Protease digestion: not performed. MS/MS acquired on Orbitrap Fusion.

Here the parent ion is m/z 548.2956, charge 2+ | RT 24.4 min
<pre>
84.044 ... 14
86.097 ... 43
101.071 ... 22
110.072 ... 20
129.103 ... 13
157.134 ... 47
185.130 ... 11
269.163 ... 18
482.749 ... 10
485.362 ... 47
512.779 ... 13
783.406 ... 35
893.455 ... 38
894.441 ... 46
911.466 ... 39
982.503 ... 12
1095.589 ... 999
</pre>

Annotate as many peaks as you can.
y2 +HL: 269.163
y6: 783.406
y7 +Q: 911.466
y8^2 +L: 512.779
b2 +AL: 185.130
b8^2: 482.749
y7-18: 893.455
y7-17: 894.441
a2: 157.134
precursor: 1095.589
immonium E-18: 84.044
immonium L/I: 86.097
immonium Q: 101.071
immonium H: 110.072

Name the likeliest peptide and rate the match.
ALQEEKQHL
Assignment confidence: 0.99
Next best: none found

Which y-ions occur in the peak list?
y2, y6, y7 and y8.

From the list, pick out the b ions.
b2 and b8.

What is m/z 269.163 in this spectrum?
The peak at m/z 269.163 belongs to y2, i.e. the last 2 residues (HL), charge 1+.

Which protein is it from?
E3 ubiquitin-protein ligase UBR2 (UBR2, Q8IWV8), residues 931 to 939.